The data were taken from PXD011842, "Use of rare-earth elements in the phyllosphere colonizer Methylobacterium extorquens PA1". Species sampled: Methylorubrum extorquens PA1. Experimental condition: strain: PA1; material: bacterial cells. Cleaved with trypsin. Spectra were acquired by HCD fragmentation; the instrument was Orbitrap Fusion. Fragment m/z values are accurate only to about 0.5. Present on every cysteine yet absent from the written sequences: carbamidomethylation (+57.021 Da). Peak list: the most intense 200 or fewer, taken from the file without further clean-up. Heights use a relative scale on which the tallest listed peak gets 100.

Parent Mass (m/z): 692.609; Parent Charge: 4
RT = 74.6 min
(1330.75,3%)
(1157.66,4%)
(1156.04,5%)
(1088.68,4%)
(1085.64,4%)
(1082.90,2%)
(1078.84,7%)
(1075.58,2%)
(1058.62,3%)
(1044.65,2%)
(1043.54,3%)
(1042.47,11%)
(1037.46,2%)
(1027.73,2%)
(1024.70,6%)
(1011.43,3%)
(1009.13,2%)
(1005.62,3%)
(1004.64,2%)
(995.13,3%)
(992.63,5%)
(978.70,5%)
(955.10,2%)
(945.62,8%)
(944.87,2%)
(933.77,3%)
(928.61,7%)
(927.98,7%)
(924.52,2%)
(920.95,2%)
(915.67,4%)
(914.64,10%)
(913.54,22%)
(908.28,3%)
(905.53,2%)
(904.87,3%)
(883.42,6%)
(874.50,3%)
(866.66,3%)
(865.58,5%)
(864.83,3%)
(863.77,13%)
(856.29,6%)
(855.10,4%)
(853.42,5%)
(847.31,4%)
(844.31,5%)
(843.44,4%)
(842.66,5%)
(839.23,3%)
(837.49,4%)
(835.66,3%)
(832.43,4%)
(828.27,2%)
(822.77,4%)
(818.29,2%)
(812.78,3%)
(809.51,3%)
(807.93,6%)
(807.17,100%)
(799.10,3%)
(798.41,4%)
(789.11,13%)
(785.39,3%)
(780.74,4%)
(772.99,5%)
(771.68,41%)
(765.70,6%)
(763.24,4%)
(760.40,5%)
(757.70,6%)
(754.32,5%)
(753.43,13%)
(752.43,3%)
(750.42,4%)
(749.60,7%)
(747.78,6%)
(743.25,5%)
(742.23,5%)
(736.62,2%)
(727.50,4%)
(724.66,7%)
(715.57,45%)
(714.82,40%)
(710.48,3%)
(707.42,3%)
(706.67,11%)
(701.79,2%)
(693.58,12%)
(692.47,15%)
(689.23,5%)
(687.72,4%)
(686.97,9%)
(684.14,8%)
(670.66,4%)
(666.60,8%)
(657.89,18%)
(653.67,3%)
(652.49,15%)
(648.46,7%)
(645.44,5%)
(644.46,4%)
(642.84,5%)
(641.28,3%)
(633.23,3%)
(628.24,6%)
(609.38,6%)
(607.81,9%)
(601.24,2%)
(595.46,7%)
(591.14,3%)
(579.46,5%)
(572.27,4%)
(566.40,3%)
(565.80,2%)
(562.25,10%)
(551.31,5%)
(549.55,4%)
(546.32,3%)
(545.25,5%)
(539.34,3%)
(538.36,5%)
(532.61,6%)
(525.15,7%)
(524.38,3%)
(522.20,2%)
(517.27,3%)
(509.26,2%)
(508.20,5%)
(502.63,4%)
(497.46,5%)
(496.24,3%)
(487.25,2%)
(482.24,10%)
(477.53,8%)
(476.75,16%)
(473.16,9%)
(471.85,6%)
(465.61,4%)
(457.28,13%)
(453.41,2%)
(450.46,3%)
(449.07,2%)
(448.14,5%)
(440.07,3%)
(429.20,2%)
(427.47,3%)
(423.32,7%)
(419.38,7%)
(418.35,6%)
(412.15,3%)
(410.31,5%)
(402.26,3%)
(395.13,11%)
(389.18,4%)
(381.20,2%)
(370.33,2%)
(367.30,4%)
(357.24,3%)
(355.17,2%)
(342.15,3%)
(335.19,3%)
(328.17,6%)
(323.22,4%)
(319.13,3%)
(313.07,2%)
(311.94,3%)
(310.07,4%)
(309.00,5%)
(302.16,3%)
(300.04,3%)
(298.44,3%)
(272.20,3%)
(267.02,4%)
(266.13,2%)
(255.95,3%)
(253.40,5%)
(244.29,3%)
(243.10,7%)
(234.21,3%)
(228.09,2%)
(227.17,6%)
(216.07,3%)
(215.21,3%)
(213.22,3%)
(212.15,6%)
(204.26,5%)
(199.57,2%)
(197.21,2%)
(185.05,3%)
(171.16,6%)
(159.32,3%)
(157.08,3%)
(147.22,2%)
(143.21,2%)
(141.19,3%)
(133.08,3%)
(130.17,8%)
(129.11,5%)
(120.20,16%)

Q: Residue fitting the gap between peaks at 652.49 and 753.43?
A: With a residue mass of 101.05, threonine (T) matches the gap of 100.94.

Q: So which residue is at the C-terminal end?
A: Lysine, K.

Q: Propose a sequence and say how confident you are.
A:
1. NPAELPHRELGVDIALECTGIFTSK | secure

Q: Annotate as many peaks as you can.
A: 147.22 y1, 234.21 y2, 335.19 y3, 482.24 y4, 595.46 y5, 652.49 y6, 753.43 y7, 913.54 y8, 457.28 y8²⁺, 1042.47 y9, 212.15 b2, 1157.66 b10, 607.81 b11²⁺, 714.82 b13²⁺, 771.68 b14²⁺, 807.17 b15²⁺, 863.77 b16²⁺, 395.13 b4-NH3, 120.20 imm F, 653.67 y6 iso1, 754.32 y7 iso1, 914.64 y8 iso1, 1043.54 y9 iso1

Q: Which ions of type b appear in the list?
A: b2, b10, b11, b13, b14, b15 and b16.